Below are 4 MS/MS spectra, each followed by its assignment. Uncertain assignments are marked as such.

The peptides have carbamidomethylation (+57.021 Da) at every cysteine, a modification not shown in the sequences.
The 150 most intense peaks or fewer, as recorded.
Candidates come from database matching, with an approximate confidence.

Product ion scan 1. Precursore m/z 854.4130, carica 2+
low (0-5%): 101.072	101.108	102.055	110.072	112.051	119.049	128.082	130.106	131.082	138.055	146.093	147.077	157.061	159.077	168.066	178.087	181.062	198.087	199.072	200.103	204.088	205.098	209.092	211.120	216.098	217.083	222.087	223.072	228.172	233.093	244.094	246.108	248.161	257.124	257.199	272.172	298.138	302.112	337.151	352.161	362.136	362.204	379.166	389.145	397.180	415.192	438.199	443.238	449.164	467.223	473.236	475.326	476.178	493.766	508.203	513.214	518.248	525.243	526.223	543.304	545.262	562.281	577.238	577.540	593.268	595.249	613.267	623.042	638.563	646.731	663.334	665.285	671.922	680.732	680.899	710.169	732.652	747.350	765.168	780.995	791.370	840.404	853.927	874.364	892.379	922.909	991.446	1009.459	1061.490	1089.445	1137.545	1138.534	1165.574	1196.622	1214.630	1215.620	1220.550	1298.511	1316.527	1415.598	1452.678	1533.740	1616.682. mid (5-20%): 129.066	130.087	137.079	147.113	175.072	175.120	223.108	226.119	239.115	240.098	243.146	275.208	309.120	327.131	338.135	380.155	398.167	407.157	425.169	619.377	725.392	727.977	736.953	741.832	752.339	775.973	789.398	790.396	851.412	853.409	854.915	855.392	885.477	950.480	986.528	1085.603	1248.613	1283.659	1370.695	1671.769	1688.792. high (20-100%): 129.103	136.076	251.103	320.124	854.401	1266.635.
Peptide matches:
1. QQSAQSQVSTTAENKT, probable
Peak annotations: 327.131 (b3-NH3) | 240.098 (b2-NH3) | 851.412 (y8) | 398.167 (b4-NH3) | 239.115 (b2-H2O) | 950.480 (y9) | 257.124 (b2) | 747.350 (y7-NH3) | 101.072 (a1) | 1165.574 (y11) | 248.161 (y2) | 362.204 (y3) | 663.334 (y6) | 525.243 (b5-H2O) | 397.180 (b4-H2O) | 526.223 (b5-NH3) | 415.192 (b4) | 562.281 (y5) | 102.055 (y1-H2O) | 473.236 (y4-H2O) | 613.267 (b6-NH3) | 101.108 (imm. K) | 545.262 (y5-NH3)

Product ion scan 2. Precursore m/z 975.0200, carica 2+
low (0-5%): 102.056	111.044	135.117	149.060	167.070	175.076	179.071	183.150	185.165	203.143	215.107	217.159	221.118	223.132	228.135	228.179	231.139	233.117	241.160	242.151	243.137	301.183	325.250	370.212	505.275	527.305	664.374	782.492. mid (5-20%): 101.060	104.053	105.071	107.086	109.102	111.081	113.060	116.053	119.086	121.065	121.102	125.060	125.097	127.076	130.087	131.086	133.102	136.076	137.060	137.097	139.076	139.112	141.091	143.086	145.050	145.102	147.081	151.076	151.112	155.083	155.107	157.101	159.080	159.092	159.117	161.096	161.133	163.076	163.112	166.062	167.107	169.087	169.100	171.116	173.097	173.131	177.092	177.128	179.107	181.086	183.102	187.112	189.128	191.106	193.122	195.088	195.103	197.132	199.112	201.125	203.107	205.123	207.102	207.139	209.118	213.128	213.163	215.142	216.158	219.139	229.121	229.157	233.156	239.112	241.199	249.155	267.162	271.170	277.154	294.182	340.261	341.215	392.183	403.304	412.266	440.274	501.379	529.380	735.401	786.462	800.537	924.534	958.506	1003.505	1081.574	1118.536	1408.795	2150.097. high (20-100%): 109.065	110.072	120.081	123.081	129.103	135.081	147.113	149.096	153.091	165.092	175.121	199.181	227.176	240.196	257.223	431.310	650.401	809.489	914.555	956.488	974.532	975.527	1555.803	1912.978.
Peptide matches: none found

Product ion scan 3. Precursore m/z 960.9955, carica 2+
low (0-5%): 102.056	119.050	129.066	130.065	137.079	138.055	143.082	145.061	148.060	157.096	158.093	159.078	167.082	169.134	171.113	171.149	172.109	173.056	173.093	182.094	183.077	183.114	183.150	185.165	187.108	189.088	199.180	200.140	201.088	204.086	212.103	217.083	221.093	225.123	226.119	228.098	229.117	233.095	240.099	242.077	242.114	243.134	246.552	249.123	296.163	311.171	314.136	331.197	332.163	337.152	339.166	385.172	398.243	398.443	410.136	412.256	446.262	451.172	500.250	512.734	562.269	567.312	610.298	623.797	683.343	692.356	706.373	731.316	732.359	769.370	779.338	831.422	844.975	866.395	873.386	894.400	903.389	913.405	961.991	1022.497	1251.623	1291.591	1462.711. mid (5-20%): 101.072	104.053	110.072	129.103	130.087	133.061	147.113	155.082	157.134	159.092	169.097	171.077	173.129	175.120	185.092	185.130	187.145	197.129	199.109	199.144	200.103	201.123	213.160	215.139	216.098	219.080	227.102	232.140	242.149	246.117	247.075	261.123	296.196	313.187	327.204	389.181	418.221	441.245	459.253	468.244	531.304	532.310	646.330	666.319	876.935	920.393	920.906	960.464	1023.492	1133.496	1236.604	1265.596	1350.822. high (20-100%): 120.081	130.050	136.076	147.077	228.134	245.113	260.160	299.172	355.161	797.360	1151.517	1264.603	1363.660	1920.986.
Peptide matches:
1. TGIEHGAMPEQIVVQALQ, confident
Peak annotations: 1151.517 (b11) | 147.077 (y1) | 1264.603 (b12) | 797.360 (b8) | 1920.986 (precursor) | 260.160 (y2) | 355.161 (int. PEQ) | 130.050 (y1-NH3) | 1363.660 (b13) | 299.172 (int. VQA) | 101.072 (imm. Q) | 313.187 (y3-H2O) | 666.319 (b7) | 1236.604 (a12) | 110.072 (imm. H) | 1133.496 (b11-H2O) | 441.245 (y4-H2O) | 1265.596 (b12 isotope) | 459.253 (y4) | 242.149 (y2-H2O) | 327.204 (int. VVQ) | 468.244 (int. PEQI) | 104.053 (imm. M) | 129.066 (y1-H2O) | 102.056 (imm. E) | 243.134 (y2-NH3) | 623.797 (b12-H2O(2+)) | 831.422 (b16(2+)) | 331.197 (y3) | 159.078 (b2) | 337.152 (int. PEQ-H2O) | 894.400 (b9) | 1462.711 (b14) | 769.370 (a8) | 567.312 (int. PEQIV) | 779.338 (b8-H2O) | 412.256 (int. VQAL)

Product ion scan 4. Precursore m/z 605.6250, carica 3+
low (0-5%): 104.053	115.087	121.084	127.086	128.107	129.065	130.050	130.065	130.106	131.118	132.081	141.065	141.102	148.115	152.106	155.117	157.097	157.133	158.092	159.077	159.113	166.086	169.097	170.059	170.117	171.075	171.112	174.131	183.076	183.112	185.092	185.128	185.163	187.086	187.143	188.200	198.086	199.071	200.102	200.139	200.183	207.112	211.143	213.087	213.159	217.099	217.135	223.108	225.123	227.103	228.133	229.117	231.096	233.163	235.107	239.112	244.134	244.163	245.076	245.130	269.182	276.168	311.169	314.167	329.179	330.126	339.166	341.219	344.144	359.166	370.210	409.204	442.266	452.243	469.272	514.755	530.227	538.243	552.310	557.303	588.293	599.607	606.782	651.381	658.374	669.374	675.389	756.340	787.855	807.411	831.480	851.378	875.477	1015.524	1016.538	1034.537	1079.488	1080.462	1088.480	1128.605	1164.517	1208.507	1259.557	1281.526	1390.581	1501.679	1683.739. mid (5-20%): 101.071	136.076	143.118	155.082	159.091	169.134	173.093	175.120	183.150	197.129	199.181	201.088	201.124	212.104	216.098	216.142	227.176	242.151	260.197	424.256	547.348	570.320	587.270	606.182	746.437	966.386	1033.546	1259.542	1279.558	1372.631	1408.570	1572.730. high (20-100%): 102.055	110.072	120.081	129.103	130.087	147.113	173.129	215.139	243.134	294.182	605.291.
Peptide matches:
1. LEAELGNMQGLVEDFK and a sodium ion in place of a proton (+21.982 Da), position not fixed by the fragments, probable
Peak annotations: 215.139 (a2) | 294.182 (y2) | 120.081 (imm. F) | 129.103 (y1-H2O) | 147.113 (y1) | 243.134 (b2) | 130.087 (y1-NH3) | 102.055 (imm. E) | 1572.730 (y14) | 101.071 (imm. Q) | 1372.631 (y12) | 216.142 (a2 isotope) | 216.098 (y3(2+)) | 1259.557 (y11) | 104.053 (imm. M) | 314.167 (b3) | 276.168 (y2-H2O) | 1501.679 (y13) | 851.378 (y15(2+)) | 148.115 (y1 isotope) | 121.084 (imm. F isotope) | 1683.739 (y15-H2O) | 330.126 (int. EAE) | 599.607 (precursor-H2O(3+)) | 225.123 (b2-H2O) | 1088.480 (y9)

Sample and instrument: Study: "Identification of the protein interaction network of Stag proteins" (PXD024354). In terms of species, the sample is from Homo sapiens. Digested with trypsin. What were the spectra measured on? Q Exactive. The peak lists were processed by MaxQuant, which moves fragments of known charge to their 1+ m/z.